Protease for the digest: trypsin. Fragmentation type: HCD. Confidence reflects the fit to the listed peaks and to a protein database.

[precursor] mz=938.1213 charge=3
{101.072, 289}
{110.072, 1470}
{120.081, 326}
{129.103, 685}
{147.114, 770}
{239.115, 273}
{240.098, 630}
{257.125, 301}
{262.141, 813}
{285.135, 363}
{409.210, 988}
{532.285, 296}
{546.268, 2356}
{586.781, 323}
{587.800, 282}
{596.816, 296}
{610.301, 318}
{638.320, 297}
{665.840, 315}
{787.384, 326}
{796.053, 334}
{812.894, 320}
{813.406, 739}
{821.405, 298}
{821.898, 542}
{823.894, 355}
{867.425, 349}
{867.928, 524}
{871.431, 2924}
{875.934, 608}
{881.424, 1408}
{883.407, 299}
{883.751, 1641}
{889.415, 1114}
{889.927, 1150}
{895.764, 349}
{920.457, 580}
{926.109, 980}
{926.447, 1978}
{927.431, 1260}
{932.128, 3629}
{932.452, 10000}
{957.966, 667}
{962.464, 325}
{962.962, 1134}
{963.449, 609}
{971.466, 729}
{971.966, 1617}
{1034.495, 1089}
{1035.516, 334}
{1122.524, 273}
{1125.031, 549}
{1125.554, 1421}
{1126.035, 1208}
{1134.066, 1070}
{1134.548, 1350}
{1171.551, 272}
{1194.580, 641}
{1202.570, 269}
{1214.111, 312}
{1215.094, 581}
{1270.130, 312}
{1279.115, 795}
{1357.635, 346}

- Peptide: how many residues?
  The peptide is 23 residues long.

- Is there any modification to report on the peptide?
  No, none.

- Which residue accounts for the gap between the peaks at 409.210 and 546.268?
  Observed difference: 137.058. Matching residue: histidine (H). Residue mass: 137.059.

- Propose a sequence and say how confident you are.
  1. QQESLARHLQTYGEHYPLDHFDK [99%]

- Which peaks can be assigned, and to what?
  147.114 → y1 +K
262.141 → y2 +D
409.210 → y3 +F
546.268 → y4 +H
871.431 → y7 +PLD
1034.495 → y8 +Y
1171.551 → y9 +H
1357.635 → y11 +GE
1214.111 → y20(2+)
257.125 → b2 +QQ
532.285 → b9(2+)
821.405 → b14(2+)
889.927 → b15(2+) +H
971.466 → b16(2+) +Y
1134.066 → b19(2+) +PLD
1202.570 → b20(2+) +H
129.103 → y1-H2O
239.115 → b2-H2O
240.098 → b2-NH3
587.800 → b10-NH3(2+)
638.320 → b11-NH3(2+)
812.894 → b14-NH3(2+)
881.424 → b15-NH3(2+)
962.464 → b16-H2O(2+)
962.962 → b16-NH3(2+)
1125.031 → b19-H2O(2+)
1125.554 → b19-NH3(2+)
101.072 → a1
932.128 → p-H2O(3+)
932.452 → p-NH3(3+)
285.135 → internal HF
610.301 → internal PLDHF
110.072 → Imm-H
120.081 → Imm-F
971.966 → b16(2+)+i